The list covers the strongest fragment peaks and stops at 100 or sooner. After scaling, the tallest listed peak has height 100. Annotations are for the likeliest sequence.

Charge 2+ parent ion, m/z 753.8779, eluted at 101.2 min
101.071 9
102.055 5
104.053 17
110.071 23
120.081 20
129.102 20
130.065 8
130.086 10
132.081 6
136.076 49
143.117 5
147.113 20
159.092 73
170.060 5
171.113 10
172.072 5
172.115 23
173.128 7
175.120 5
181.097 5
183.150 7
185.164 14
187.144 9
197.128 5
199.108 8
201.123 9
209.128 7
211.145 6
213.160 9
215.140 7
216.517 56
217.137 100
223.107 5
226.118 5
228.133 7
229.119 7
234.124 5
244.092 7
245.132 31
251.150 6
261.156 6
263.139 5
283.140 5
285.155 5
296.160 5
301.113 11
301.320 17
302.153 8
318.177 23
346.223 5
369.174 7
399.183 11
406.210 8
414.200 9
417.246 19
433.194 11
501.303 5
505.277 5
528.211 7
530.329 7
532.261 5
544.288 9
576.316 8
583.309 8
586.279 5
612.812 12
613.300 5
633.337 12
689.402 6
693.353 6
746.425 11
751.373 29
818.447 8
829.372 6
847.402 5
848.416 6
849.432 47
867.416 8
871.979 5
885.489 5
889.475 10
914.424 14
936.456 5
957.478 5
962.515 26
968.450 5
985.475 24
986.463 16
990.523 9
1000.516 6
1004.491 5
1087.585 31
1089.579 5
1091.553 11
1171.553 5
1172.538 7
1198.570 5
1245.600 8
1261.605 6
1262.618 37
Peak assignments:
102.06,immonium E
104.05,immonium M
129.10,y1-H2O
130.09,y1-NH3
147.11,y1
217.14,a2
245.13,b2
261.16,y2
285.16,internal LGN
301.11,internal GNE
302.15,b3
318.18,y3
414.20,internal LGNE
417.25,y4
433.19,internal ICLC
528.21,b5-NH3
530.33,y5
633.34,y6
746.43,y7
849.43,y8
962.52,y9
1091.55,y10
1245.60,y12-NH3
1262.62,y12
Ranked matches:
1) MLGNEICLCIVGNK (prob. 99%)
PTMs: none
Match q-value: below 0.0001
Taxon: Mus musculus
Precursor neutral mass: 1505.741 Da
Order taken from the database: M1-L2
Likely co-fragmented peptide: HLLGDTNYAWPTAEIAVMGAK (3+, m/z 753.38): b2 251.15, y4 406.21, y5 505.28, y6 576.32, y7 689.40, b7 751.37, y8 818.45, y9 889.48, b9 985.48, y10 990.52, y11 1087.59, b10 1171.55

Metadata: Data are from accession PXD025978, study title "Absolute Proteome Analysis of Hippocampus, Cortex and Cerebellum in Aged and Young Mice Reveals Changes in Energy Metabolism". This sample is of Mus musculus origin. Sample details: strain: C57BL/10J; extract: SDS lysate, MED FASP LysC and trypsin digest. Peptides were produced with trypsin as the protease. Mass spectrometer Q Exactive HF, fragmentation HCD.